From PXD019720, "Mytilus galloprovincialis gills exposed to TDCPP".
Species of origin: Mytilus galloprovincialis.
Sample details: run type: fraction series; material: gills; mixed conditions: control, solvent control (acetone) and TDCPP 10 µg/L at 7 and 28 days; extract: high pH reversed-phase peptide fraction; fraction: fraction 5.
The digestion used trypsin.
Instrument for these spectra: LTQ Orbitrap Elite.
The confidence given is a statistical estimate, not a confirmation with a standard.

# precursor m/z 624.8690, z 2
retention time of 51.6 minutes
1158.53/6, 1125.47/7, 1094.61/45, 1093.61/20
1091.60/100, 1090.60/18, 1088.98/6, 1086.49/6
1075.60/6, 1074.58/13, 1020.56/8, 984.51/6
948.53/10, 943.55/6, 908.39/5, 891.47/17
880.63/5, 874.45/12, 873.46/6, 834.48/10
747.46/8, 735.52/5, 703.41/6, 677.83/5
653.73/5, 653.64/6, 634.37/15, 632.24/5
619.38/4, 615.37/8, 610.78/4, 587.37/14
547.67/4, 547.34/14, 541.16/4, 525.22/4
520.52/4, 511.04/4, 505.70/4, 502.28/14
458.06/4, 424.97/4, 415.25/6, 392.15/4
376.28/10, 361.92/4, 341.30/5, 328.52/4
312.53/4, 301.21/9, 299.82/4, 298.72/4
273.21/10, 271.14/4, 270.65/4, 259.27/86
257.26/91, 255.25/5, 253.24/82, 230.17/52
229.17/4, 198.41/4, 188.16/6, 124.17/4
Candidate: (tmt)-ANSISGNK(tmt)
Certainty: 90%
Formula: C47[13C]8H95N13[15N]2O17; Monoisotopic mass: 1247.7239 Da; Cleavages seen: 6 of 7; Protein: Coiled-coil domain-containing protein 25 (MGAL_10B067810, A0A8B6H8I6); Protein positions: 79-86; Taxon: Mytilus galloprovincialis; Order not fixed by the main ion series: G6-N7
Peak assignments: 376.28 is y1; 547.34 is y3; 634.37 is y4; 747.46 is y5; 834.48 is y6; 948.53 is y7; 301.21 is b1; 415.25 is b2; 502.28 is b3; 615.37 is b4; 873.46 is b7; 273.21 is a1; 587.37 is a4; 230.17 is intact tag